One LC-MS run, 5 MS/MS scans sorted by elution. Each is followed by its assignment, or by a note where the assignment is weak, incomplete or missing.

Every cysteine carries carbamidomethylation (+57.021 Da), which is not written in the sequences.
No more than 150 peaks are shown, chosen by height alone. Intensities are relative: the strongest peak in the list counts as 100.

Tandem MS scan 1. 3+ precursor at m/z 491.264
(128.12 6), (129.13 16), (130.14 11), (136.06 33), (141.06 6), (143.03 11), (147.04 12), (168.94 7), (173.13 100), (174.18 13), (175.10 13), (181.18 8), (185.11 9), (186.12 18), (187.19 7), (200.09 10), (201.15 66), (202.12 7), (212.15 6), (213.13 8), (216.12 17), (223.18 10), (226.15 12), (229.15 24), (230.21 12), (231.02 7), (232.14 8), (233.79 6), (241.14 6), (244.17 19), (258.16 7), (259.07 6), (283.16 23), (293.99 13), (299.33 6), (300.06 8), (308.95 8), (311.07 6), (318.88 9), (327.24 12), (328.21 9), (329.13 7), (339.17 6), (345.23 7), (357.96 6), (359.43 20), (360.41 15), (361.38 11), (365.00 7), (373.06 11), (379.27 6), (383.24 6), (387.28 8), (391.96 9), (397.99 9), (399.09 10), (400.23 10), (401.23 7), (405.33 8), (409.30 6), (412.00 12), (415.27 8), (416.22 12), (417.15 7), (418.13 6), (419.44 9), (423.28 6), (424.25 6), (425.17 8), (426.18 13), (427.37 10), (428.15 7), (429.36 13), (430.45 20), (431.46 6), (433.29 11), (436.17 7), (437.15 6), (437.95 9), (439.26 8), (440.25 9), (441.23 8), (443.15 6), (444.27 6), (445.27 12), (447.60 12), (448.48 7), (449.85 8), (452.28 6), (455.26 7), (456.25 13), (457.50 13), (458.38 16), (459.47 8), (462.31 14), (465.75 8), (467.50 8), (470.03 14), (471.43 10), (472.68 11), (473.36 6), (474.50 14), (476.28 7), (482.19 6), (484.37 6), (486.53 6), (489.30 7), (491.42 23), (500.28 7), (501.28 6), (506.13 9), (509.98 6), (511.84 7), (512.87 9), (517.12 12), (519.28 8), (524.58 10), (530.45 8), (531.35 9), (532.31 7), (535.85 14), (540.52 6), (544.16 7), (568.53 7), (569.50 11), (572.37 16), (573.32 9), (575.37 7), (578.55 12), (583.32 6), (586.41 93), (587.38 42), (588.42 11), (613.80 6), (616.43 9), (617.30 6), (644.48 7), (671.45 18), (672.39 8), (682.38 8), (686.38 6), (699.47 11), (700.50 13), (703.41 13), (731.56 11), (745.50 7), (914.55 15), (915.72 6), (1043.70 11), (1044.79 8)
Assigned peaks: 586.41: y5+, 699.47: y6+, 914.55: y8+, 1043.70: y9+, 201.15: b2+, 429.36: b4+, 387.28: b7++, 129.13: y1-H2O+, 173.13: a2+, 587.38: y5+ 13C, 915.72: y8+ 13C, 1044.79: y9+ 13C
Candidate: SLVEESQLPEGRK 0.99
PTMs: none; Source protein: Titin (TTN, Q8WZ42)

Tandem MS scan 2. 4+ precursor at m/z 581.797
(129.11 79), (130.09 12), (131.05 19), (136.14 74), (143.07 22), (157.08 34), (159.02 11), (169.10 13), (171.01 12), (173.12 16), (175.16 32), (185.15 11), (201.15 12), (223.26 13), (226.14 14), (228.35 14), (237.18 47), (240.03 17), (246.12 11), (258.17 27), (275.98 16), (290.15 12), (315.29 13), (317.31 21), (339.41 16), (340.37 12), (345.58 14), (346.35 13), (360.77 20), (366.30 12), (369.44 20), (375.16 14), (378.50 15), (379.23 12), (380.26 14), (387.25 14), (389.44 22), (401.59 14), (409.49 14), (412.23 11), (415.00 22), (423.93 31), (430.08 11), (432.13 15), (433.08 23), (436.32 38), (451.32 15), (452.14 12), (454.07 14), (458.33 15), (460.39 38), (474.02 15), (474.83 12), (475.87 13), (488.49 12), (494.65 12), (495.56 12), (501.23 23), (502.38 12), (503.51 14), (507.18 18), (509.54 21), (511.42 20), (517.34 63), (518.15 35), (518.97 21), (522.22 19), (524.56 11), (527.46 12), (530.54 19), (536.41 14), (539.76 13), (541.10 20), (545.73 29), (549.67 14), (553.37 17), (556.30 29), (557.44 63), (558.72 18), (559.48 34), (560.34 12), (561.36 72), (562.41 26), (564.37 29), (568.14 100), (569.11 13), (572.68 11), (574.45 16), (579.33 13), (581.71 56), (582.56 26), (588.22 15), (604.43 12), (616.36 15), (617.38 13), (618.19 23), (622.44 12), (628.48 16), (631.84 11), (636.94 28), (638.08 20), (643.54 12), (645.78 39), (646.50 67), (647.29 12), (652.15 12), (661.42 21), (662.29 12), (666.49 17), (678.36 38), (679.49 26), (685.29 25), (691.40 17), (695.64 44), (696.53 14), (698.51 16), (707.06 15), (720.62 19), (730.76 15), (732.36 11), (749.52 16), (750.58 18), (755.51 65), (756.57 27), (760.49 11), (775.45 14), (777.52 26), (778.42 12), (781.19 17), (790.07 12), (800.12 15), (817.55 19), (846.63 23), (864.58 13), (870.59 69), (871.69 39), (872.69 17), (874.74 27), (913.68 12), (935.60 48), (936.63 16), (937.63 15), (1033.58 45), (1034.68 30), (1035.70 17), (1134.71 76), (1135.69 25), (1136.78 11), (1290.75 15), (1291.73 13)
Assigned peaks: 175.16: y1+, 691.40: y6+, 1290.75: y13+, 517.34: y16+++, 561.36: b5+, 423.93: b8++, 760.49: b15++, 157.08: y1-H2O+, 226.14: b2-H2O+, 557.44: b11-H2O++, 645.78: y13++ or b13++, 775.45: b7+ or y16++, 562.41: b5+ 13C, 1291.73: y13+ 13C
Candidate: SRTESITATSPASMVGGKPGSFR 0.50; else something else 0.50

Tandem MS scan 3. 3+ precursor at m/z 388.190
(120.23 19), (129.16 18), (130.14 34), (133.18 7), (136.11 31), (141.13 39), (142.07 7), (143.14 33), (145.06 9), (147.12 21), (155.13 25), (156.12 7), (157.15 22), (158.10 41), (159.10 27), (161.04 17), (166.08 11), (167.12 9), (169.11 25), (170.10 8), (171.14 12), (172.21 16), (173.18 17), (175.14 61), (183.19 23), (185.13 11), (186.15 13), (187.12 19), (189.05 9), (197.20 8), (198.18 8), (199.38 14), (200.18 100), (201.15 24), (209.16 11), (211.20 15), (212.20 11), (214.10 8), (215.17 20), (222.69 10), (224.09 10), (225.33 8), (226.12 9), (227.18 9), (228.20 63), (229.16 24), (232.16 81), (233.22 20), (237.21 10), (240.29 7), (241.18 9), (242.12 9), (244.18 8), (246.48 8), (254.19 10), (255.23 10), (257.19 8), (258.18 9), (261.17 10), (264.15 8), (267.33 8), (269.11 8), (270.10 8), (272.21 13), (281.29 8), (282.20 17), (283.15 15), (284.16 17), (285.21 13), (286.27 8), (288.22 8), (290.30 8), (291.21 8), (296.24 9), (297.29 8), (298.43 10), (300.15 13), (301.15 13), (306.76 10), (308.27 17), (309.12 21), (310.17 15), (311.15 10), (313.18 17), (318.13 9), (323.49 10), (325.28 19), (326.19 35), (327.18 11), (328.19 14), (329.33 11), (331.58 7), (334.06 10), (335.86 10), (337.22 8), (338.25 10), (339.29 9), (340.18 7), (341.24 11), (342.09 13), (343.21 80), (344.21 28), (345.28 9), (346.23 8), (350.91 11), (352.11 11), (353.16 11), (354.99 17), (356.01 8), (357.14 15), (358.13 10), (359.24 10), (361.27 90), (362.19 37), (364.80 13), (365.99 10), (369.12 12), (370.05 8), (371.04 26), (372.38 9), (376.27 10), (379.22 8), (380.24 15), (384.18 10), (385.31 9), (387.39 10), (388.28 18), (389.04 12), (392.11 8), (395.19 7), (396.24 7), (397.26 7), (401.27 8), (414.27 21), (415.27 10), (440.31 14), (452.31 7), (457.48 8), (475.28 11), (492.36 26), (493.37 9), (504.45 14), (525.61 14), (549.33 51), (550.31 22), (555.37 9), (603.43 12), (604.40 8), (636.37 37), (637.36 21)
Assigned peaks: 175.14: y1+, 232.16: y2+, 361.27: y3+, 492.36: y4+, 549.33: y5+, 636.37: y6+, 228.20: b2+, 343.21: b3+, 414.27: b4+, 326.19: b3-NH3+, 396.24: b4-H2O+, 200.18: a2+, 493.37: y4+ 13C, 550.31: y5+ 13C, 637.36: y6+ 13C
Candidate: NIDALSGMEGR 0.99
PTMs: none; Source protein: Troponin I, cardiac muscle (TNNI3, P19429)

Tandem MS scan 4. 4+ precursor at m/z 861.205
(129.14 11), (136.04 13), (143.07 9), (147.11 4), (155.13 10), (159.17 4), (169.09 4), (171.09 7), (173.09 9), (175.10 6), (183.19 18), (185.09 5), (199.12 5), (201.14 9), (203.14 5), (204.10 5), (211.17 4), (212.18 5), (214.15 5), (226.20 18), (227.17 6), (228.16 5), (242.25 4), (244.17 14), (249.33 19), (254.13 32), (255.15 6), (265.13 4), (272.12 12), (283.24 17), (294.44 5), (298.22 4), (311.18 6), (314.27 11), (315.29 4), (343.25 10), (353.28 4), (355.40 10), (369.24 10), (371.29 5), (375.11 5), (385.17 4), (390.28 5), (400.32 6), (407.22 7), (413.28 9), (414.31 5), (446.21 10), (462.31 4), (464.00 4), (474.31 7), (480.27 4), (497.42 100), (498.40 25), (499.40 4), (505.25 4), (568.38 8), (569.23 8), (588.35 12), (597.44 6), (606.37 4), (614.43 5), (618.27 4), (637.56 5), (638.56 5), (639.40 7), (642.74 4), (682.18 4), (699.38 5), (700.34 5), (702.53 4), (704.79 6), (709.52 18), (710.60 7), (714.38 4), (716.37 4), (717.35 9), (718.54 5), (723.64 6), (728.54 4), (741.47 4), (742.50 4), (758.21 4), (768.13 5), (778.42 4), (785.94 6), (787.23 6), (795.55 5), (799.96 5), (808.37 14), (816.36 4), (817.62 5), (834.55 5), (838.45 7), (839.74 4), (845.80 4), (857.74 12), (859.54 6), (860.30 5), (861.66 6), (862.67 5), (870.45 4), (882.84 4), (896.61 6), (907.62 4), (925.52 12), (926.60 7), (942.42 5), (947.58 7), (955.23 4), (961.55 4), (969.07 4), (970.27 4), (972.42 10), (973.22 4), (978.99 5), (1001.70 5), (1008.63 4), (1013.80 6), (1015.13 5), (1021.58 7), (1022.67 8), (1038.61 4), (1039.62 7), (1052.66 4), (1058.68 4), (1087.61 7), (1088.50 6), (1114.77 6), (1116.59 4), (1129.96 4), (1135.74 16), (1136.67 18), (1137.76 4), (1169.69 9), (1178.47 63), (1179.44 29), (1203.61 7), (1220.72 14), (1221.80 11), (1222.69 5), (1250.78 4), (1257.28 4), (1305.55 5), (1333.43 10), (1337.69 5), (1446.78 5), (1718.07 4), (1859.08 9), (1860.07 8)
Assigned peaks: 147.11: y1+, 400.32: y3+, 497.42: y4+, 249.33: y4++, 709.52: y6+, 355.40: y6++, 838.45: y7+, 925.52: y8+, 1038.61: y9+, 1135.74: y10+, 1337.69: y12+, 1718.07: y16+, 972.42: y18++, 1178.47: y22++, 1333.43: y26++, 201.14: b2+, 272.12: b3+, 371.29: b4+, 614.43: b6+, 834.55: b8+, 1087.61: b11+, 129.14: y1-H2O+, 183.19: b2-H2O+, 254.13: b3-H2O+, 353.28: b4-H2O+, 244.17: a3+, 343.25: a4+, 136.04: immonium Y, 498.40: y4+ 13C, 710.60: y6+ 13C, 926.60: y8+ 13C, 1088.50: b11+ 13C
Candidate: VTAVNEYGPGVPTDVPKPVLASDPLSEPDPPRK 0.95
PTMs: none; Source protein: Titin (TTN, Q8WZ42)

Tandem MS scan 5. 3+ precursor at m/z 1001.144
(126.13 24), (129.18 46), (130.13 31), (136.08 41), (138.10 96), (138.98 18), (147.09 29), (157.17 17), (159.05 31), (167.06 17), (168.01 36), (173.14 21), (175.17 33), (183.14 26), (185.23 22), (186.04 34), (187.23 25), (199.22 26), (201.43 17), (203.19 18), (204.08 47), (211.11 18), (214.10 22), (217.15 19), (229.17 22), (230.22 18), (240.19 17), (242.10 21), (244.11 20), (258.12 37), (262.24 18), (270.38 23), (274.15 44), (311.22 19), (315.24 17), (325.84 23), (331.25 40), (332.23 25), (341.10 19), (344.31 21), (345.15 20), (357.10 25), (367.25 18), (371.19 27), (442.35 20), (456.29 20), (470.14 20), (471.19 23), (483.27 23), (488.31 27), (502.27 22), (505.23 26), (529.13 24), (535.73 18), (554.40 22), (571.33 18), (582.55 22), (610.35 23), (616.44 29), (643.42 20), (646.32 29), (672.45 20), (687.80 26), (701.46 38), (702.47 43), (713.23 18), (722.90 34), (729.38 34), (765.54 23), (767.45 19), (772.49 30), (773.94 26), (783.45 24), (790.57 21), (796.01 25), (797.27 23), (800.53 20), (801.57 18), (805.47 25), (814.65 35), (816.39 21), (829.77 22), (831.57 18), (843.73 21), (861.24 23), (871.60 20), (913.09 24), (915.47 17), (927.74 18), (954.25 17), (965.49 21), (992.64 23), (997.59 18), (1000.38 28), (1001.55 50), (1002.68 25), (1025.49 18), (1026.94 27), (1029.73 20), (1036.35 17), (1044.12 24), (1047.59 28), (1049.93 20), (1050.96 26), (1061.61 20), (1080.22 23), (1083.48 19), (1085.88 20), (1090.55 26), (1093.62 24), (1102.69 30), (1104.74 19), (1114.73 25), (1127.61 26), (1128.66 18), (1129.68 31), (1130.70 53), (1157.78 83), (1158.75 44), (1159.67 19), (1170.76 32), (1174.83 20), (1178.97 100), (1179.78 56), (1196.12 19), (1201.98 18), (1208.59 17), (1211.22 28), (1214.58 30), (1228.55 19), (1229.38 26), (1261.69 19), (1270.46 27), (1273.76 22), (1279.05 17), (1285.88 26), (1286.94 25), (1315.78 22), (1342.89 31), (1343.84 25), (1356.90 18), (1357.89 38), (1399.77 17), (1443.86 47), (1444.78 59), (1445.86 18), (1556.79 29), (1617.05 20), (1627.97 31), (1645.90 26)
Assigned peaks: 147.09: y1+, 505.23: y4+, 1114.73: y9+, 1228.55: y10+, 1342.89: y12+, 1443.86: y13+, 1556.79: y14+, 1627.97: y15+, 814.65: y15++, 1044.12: y19++, 1178.97: y22++, 646.32: b7+, 915.47: b10+, 687.80: b14++, 129.18: y1-H2O+, 488.31: y4-NH3+, 371.19: b4-H2O+, 274.15: a3+, 1343.84: y12+ 13C
Candidate: M[Oxidation]GPSSAVPGDSMQLAITGGNEEGFFTTRK 0.90
PTMs: oxidation on M1; Source protein: Isoform C of Fibulin-1 (FBLN1, P23142-4)

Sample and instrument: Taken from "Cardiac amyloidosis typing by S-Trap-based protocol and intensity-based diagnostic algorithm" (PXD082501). Species: Homo sapiens. Sample conditions: material: endomyocardial biopsy, amyloid-rich microdissected area; clinical group: cardiac amyloidosis; extract: S-Trap tryptic digest. Proteins were subjected to digestion with trypsin. Data were collected with HCD fragmentation on Orbitrap Fusion. Fragments were measured at unit resolution, so match them within 0.5 m/z.